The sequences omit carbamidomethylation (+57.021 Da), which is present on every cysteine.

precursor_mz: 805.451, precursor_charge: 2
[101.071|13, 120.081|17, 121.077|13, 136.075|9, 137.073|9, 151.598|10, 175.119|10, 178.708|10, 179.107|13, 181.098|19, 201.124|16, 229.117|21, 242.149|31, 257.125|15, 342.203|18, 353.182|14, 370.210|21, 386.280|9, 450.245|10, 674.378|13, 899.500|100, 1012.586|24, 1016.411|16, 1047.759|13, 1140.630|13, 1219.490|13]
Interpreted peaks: 101.071 (imm(Q)) | 175.119 (y1) | 201.124 (a2) | 229.117 (b2) | 242.149 (LQ internal) | 257.125 (QQ internal) | 342.203 (b3) | 370.210 (LQQ internal) | 450.245 (y8^2) | 674.378 (y6) | 899.500 (y8) | 1012.586 (y9) | 1140.630 (y10)
Suggested sequence: EVLQQLPQDTVALR
Probability: 99%
Monoisotopic mass: 1608.8835 Da | Cleavages seen: 7 of 13 | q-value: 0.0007 | Protein's organism: Physcomitrium patens

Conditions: The material is from Physcomitrium patens. Enzymatic digestion was performed using trypsin. Instrument: Q Exactive (fragmentation by HCD).